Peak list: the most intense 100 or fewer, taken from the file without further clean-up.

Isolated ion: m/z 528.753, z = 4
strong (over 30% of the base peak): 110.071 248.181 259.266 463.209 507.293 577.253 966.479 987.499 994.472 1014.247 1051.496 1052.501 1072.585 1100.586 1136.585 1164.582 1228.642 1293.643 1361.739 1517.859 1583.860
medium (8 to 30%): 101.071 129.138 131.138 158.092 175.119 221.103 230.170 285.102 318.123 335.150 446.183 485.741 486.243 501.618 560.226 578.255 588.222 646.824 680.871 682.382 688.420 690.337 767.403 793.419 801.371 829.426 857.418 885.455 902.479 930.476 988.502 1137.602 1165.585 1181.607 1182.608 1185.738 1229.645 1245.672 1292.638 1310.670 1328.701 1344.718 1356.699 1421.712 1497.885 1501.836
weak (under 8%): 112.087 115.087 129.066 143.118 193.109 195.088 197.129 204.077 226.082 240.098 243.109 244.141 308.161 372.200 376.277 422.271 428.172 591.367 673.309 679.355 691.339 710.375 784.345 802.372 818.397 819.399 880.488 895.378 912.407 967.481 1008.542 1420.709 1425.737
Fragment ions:
y1: 175.119
y2: 335.150
y3: 463.209
y4: 577.253
y5: 690.337
b5: 857.418
b6: 994.472
b7: 1051.496
b8: 1164.582
b9: 1292.638
b9^2: 646.824
y1-17: 158.092
y2-17: 318.123
y3-17: 446.183
y4-17: 560.226
y5-17: 673.309
b5-64: 793.419
b6-64: 930.476
b7-64: 987.499
b8-64: 1100.586
b9-64: 1228.642
a5: 829.426
a6: 966.479
a8: 1136.585
Q immonium: 101.071
H immonium: 110.071
R-17 immonium: 112.087
whole tag: 230.170
reporter ion: 129.138
reporter ion: 131.138
y4+i: 578.255
y5+i: 691.339
a6+i: 967.481
b7-64+i: 988.502
b7+i: 1052.501
b8+i: 1165.585
b9-64+i: 1229.645
b9+i: 1293.643
Top hit: (+229.16)-M(+15.99)HNTQHGLQQ(+0.98)LNQC(+57.02)R picked at isotope +1
How sure: 0.55
Alternatives: (+229.16)-M(+15.99)HNTQHGLQ(+0.98)QLNQC(+57.02)R picked at isotope +1 (0.25)
Neutral mass: 2110.983 Da (M+1 peak)

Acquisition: Sampled organism(s): Bacillus subtilis PY79. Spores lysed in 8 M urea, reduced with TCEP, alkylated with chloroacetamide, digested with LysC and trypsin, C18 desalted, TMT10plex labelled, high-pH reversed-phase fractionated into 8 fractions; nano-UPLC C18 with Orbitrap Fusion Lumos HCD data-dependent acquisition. Conditions of this sample: strain: PY79; material: mature spores; extract: high pH reversed-phase peptide fraction; fraction: 5. Proteolysis: trypsin.